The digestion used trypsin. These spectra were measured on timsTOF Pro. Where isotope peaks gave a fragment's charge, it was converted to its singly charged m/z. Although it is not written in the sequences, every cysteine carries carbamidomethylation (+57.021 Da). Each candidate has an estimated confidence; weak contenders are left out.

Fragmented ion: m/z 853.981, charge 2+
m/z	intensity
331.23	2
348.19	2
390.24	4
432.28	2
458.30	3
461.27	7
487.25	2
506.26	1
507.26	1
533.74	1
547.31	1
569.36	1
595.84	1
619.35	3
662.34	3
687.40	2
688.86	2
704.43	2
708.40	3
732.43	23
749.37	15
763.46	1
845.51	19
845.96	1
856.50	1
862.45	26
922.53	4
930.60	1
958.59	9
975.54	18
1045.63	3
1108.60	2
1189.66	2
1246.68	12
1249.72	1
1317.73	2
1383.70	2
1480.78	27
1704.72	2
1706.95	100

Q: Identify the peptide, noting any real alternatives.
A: LIYAGK[hydroxyisobutyryl]ILSDDTALK, 90%

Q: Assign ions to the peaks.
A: 331.23 (y3); 390.24 (b3); 432.28 (y4); 461.27 (b4); 506.26 (int. YAGK[hydroxyisobutyryl]); 547.31 (y5); 662.34 (y6); 688.86 (b12²⁺); 704.43 (a6); 732.43 (b6); 749.37 (y7); 845.51 (b7); 862.45 (y8); 930.60 (a8); 958.59 (b8); 975.54 (y9); 1045.63 (b9); 1189.66 (y10); 1246.68 (y11); 1317.73 (y12); 1480.78 (y13); 1706.95 (prec)

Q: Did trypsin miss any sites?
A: No.

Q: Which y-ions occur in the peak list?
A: y3, y4, y5, y6, y7, y8, y9, y10, y11, y12 and y13.

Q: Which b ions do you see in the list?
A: b3, b4, b6, b7, b8, b9 and b12.